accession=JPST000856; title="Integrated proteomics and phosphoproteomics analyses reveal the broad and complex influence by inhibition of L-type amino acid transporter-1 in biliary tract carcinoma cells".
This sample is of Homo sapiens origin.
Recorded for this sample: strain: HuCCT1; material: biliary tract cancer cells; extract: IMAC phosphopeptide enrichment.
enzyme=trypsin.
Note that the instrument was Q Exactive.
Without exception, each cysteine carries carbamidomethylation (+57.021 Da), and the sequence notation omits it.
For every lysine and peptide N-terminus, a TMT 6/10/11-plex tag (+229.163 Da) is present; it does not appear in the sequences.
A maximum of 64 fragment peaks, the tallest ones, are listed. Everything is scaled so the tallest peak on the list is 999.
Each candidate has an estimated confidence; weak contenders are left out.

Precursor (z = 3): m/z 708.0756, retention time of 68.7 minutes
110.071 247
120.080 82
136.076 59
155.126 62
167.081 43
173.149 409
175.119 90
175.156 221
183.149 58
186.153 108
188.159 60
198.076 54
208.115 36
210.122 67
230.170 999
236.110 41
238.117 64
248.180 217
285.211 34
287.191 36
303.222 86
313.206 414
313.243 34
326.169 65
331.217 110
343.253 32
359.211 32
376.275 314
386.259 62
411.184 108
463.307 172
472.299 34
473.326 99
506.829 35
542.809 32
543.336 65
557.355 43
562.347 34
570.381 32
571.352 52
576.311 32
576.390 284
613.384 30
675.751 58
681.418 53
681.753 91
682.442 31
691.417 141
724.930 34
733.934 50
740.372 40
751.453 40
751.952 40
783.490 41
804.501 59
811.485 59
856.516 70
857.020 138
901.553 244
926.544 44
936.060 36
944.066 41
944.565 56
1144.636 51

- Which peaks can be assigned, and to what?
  {"230.170": "tag ion", "326.169": "internal PID", "376.275": "y1", "411.184": "b1", "463.307": "y2", "562.347": "b6-98(2+)", "571.352": "y11(3+)", "576.390": "y3", "682.442": "internal PIKN", "691.417": "y4", "724.930": "b9-98(2+)", "751.453": "y9(2+)", "751.952": "y9(2+) 13C", "804.501": "y5", "811.485": "internal PIKNE", "856.516": "y11(2+)", "857.020": "y11(2+) 13C", "901.553": "y6", "1144.636": "y8"}

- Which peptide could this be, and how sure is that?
    T[Phospho]PIKNEPIDLSK - almost certain, 99%